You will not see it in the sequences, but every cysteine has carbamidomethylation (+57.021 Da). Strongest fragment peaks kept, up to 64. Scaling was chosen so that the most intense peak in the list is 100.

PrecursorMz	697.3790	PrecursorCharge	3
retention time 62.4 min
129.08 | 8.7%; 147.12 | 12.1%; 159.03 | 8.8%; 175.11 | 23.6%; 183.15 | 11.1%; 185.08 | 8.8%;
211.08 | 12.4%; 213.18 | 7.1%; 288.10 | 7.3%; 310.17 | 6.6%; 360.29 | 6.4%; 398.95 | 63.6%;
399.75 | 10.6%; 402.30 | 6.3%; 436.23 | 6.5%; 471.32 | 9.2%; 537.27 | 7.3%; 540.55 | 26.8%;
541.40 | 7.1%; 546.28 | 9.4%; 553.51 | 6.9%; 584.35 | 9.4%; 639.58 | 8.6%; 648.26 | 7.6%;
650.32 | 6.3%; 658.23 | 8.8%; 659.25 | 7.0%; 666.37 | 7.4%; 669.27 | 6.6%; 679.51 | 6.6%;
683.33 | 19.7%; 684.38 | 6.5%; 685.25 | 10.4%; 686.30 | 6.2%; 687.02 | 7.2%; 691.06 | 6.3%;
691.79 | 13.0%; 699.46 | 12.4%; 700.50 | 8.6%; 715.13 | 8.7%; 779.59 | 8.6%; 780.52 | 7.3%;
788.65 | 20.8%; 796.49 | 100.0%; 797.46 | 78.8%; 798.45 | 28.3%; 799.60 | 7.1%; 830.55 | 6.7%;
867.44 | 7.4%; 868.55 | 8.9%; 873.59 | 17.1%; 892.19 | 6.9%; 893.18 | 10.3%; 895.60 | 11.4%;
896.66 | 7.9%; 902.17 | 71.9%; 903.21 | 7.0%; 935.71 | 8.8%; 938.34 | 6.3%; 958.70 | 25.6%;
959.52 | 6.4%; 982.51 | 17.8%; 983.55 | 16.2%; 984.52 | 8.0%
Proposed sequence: (+43.01)-MIGGLFIYNHKGEVLISR
Est. probability: 85%
Not ruled out: nothing close
Modified residues: carbamylation on the N-terminus
Error: +0.4 ppm
Bonds covered: 7 of 17
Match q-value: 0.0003
Source protein: AP-2 complex subunit mu (Ap2m1, P84091)
Position in protein: 1-18
Species: Mus musculus
Annotation: a1 = 147.12; y1 or b1 = 175.11; b2 = 288.10; b4 = 402.30; y17+++ or b17+++ = 639.58; y11++ = 658.23; y6-NH3 = 699.46; y12++ = 715.13; y13-H2O++ = 779.59; y13++ = 788.65; y15++ = 873.59; y16-H2O++ = 893.18; y16++ = 902.17; b8 = 938.34; y17++ or b17++ = 958.70

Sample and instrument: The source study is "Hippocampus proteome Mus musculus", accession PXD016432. Derived from Mus musculus. Protein digestion was performed with trypsin. MS instrument: Orbitrap Fusion ETD | fragmentation: HCD. The fragment scans are low resolution (about ±0.5 m/z).